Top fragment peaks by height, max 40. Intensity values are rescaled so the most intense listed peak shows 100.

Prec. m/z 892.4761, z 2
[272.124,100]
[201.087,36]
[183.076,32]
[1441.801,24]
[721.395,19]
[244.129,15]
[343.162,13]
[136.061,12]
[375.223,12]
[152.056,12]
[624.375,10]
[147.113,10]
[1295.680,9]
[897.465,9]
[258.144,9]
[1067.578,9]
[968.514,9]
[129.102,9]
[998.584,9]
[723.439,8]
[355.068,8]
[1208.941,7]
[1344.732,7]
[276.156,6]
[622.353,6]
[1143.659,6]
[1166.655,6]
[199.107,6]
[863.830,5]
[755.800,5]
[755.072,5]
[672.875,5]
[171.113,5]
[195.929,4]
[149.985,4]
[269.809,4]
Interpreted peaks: y1 +K (147.11) | y2 +E (276.16) | y3 +V (375.22) | y9 (998.58) | y12^2+ +TGS (622.35) | y13 +T (1344.73) | y13^2+ (672.88) | y14 +P (1441.80) | y14^2+ (721.40) | b2 +(+42.01)-SA (201.09) | b3 +A (272.12) | b4 +A (343.16) | y1-H2O (129.10) | y2-H2O (258.14) | b2-H2O (183.08) | a3 (244.13) | internal AV (171.11) | internal PT (199.11) | internal PKIDAV (624.38)
Possible identities:
* (+42.01)-SAAAPTTGSPKIDAVVEK | 0.99
Monoisotopic mass: 1782.9363 Da | Intensity explained: 73% | Source protein: Mitochondrial phosphate carrier protein (Mir1), putative (AFUA_1G15140, Q4WRT7) | Protein positions: 2-19 | Precursor neutral mass: 1782.938 Da

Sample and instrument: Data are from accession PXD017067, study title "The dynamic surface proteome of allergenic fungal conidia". Sample conditions: strain: CEA10; material: resting conidia. Proteins were proteolysed with trypsin. Instrument for these spectra: Q Exactive.